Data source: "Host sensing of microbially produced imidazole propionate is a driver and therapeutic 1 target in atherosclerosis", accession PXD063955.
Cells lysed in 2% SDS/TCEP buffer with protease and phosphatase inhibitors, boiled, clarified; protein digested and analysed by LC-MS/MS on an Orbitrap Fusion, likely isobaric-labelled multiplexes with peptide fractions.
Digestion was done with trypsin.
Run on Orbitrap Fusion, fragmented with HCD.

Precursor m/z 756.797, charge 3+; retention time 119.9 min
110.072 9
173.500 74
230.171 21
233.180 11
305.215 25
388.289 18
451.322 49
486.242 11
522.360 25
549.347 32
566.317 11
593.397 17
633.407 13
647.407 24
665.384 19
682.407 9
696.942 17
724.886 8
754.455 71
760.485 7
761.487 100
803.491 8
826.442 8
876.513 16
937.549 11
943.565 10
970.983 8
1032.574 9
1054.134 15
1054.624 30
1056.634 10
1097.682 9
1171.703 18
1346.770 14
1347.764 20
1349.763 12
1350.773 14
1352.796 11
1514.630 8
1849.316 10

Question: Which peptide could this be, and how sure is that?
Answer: {"(tmtpro)-SSSVK(tmtpro)PVVDPAAAK(tmtpro)": "firm"}

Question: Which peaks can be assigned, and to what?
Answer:
y1 451.32
y2 522.36
y3 593.40
y5 761.49
y6 876.51
y9 1171.70
b3 566.32
b4 665.38
b5 1097.68
b5²⁺ 549.35
b7²⁺ 647.41
b8²⁺ 696.94
b9²⁺ 754.46
y8-H2O 1056.63
tag ion 305.22

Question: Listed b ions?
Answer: b3, b4, b5, b7, b8 and b9.

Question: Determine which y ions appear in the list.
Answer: y1, y2, y3, y5, y6 and y9.